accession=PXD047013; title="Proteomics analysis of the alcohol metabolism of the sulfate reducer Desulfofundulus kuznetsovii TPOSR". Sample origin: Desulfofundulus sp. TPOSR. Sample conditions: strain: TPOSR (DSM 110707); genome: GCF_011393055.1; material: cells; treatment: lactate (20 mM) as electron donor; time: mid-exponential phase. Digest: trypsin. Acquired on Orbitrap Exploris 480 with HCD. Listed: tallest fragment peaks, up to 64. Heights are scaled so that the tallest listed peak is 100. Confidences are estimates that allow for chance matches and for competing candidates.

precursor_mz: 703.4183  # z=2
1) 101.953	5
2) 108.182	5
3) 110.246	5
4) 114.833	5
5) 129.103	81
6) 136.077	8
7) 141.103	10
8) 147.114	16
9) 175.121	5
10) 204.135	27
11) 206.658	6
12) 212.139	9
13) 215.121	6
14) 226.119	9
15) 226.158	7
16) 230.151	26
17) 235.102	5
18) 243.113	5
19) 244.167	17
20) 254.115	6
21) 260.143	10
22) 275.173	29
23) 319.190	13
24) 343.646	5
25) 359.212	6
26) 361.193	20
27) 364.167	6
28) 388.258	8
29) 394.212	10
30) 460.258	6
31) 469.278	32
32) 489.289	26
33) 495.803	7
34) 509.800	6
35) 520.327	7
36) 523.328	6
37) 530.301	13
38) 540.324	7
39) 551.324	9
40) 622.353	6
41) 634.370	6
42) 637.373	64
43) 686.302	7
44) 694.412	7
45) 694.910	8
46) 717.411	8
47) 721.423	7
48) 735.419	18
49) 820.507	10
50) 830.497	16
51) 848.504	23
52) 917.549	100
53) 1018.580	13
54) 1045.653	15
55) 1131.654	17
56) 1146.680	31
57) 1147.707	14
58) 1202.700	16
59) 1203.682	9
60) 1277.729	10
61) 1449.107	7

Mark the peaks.
129.103 -> y1-H2O; 136.077 -> immonium Y; 147.114 -> y1; 204.135 -> y2; 212.139 -> internal TK-H2O; 226.158 -> internal KP; 230.151 -> internal TK; 243.113 -> b2-NH3; 260.143 -> b2; 275.173 -> y3; 361.193 -> b3; 388.258 -> y4; 489.289 -> b4; 509.800 -> b9²⁺; 523.328 -> y10²⁺; 530.301 -> internal PVVAY; 551.324 -> y5; 622.353 -> y6; 694.412 -> p-H2O²⁺; 694.910 -> p-NH3²⁺; 721.423 -> y7; 820.507 -> y8; 917.549 -> y9; 1018.580 -> b9; 1045.653 -> y10; 1131.654 -> b10; 1146.680 -> y11; 1202.700 -> b11; 1277.729 -> y12

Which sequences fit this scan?
KMTKPVVAYIAGK
Certainty: very strong, 99%
Alternatives: nothing close

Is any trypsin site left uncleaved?
Cleavage did not occur after K1; the total is 1.

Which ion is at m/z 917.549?
Ion y9 is the peak at m/z 917.549: the last 9 residues (PVVAYIAGK), charge 1+.

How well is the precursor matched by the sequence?
Expected m/z 703.4154; deviation +4.1 ppm.